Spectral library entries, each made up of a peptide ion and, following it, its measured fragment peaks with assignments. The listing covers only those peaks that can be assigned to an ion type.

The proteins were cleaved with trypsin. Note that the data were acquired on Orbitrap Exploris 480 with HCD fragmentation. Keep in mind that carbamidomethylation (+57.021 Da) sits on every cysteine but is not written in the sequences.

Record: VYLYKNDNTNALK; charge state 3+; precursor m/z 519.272
(129.1021,0.590) y1-H2O
(130.0860,0.115) y1-NH3
(136.0756,1.000) imm(Y)
(147.1125,0.237) y1
(235.1438,0.657) a2
(260.1971,0.085) y2
(263.1389,0.187) b2
(331.2343,0.034) y3
(376.2191,0.242) b3
(445.2801,0.044) y4
(500.7572,0.034) y9-NH3^2
(509.2674,0.305) y9^2
(546.3275,0.059) y5
(590.8002,0.271) y10^2
(638.8312,0.060) y11-NH3^2
(647.3437,0.276) y11^2
(660.3726,0.044) y6
(720.3629,0.033) y12-NH3^2
(728.8760,0.197) y12^2
(775.3976,0.073) y7
(871.4393,0.031) y8-H2O
(872.4180,0.046) y8-NH3
(889.4362,0.387) y8
(1000.5110,0.031) y9-NH3
(1017.5297,0.147) y9
(1180.6033,0.055) y10
Assignment confidence: high, 90%

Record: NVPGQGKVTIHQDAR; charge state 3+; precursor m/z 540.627
(101.0711,0.063) imm(Q)
(110.0712,0.112) imm(H)
(127.0867,0.077) internal PG-CO
(155.0812,0.062) internal PG
(175.1192,0.094) y1
(186.0883,0.080) internal GQ
(186.1236,1.000) a2
(197.1293,0.028) internal VP
(214.1184,0.188) b2
(246.1556,0.321) y2
(283.1406,0.077) internal PGQ
(311.1711,0.040) b3
(313.6531,0.073) y5^2
(340.1625,0.031) internal PGQG
(437.2377,0.030) y12^3
(469.5881,0.858) y13^3
(489.2416,0.085) y4
(562.8103,0.064) y10^2
(617.8346,0.033) y11-H2O^2
(618.3238,0.089) y11-NH3^2
(626.2980,0.137) y5
(626.8423,0.055) y11^2
(655.3533,0.182) y12^2
(694.8779,0.062) y13-H2O^2
(695.3682,0.108) y13-NH3^2
(703.8779,0.981) y13^2
(739.3887,0.040) y6
(840.4333,0.166) y7
(939.5009,0.144) y8
(1124.6184,0.055) y10
Assignment confidence: very high, 99%

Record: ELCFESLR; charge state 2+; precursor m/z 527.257
(102.0548,0.473) a1
(120.0806,0.794) imm(F)
(133.0428,0.460) imm(C(cam))
(158.0918,0.116) y1-NH3
(175.1187,1.000) y1
(215.1386,0.641) a2
(243.1335,0.216) b2
(244.1295,0.244) y4-NH3^2
(326.1725,0.198) y5^2
(375.2355,0.196) y3
(385.1529,0.185) b3-H2O
(504.2780,0.338) y4
(651.3450,0.519) y5
(811.3823,0.531) y6
Assignment confidence: very high, 99%

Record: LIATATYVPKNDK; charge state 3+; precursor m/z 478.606
(129.1022,0.343) y1-H2O
(130.0864,0.048) y1-NH3
(136.0756,0.320) imm(Y)
(145.0969,0.194) internal AT-CO
(147.1127,0.098) y1
(155.0815,0.137) internal AT-H2O
(157.1336,0.043) internal IA-CO
(173.0920,0.224) internal AT
(185.1287,0.050) internal IA
(199.1802,1.000) a2
(226.1546,0.052) internal PK
(227.1755,0.224) b2
(237.1238,0.048) internal TY-CO
(244.1297,0.023) y2-H2O
(256.1291,0.036) internal TAT-H2O
(262.1383,0.029) y2
(265.1181,0.067) internal TY
(274.1393,0.025) internal TAT
(286.1760,0.022) internal IAT
(301.1686,0.025) y5^2
(318.1473,0.063) internal ATY-H2O
(336.1550,0.022) internal ATY
(340.1996,0.029) internal PKN
(345.1774,0.054) internal ATAT
(376.1817,0.059) y3
(432.2350,0.029) y7^2
(455.2254,0.066) internal PKND
(473.7564,0.022) y8-H2O^2
(482.7564,0.101) y8^2
(509.2718,0.049) y9-H2O^2
(518.2744,0.167) y9^2
(559.7935,0.037) y10-H2O^2
(568.8016,0.137) y10^2
(583.3211,0.055) y5-H2O
(595.3160,0.093) y11-H2O^2
(601.3297,0.819) y5
(604.3184,0.229) y11^2
(660.8618,0.039) y12^2
(700.3983,0.233) y6
(863.4621,0.226) y7
(964.5078,0.205) y8
(1035.5465,0.125) y9
(1136.5842,0.025) y10
Assignment confidence: very high, 99%

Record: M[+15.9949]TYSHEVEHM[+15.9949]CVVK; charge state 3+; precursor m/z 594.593
(102.0544,0.061) imm(E)
(104.0526,0.062) imm(M)
(110.0713,0.302) imm(H)
(129.1022,0.628) y1-H2O
(130.0864,0.243) y1-NH3
(136.0757,1.000) imm(Y)
(147.1127,0.549) y1
(185.0919,0.070) b2-CH4SO
(221.0952,0.076) a2
(246.1798,0.066) y2
(249.0901,0.104) b2
(573.2625,0.144) p-CH4SO^3
(642.2970,0.059) y10^2
(652.3112,0.057) y5
(685.8140,0.111) y11^2
(767.3451,0.103) y12^2
(789.3730,0.058) y6
(817.8623,0.064) y13^2
Assignment confidence: very high, 99%